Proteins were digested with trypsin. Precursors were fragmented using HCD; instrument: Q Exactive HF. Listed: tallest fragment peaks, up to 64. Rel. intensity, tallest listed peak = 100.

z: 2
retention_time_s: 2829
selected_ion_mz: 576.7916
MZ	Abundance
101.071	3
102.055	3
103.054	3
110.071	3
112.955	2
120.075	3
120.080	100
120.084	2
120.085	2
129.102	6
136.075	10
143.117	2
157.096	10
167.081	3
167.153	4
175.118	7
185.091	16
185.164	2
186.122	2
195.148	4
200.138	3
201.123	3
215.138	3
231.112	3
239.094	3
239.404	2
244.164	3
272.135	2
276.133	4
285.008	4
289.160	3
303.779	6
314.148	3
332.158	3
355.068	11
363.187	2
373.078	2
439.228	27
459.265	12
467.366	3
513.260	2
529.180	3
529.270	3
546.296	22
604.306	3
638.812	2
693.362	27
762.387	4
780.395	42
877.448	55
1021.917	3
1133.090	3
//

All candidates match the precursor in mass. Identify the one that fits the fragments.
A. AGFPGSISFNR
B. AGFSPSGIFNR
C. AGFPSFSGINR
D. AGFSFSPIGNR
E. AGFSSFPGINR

C
Matched ions (b and y): 6 for A, 6 for B, 9 for C, 6 for D and 6 for E.

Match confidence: secure
Ion assignments: Imm-F = 120.080; y8 = 877.448; y7 = 780.395; y6 = 693.362; y8++ = 439.228; y5 = 546.296; internal PS = 185.091; y4 = 459.265; internal PS-CO = 157.096; y1 = 175.118; y7-H2O = 762.387; b3 = 276.133; internal PS-H2O = 167.081; internal FPS-H2O = 314.148; internal FPS = 332.158; a2 = 101.071; y2 = 289.160; y5-NH3 = 529.270; y2-NH3 = 272.135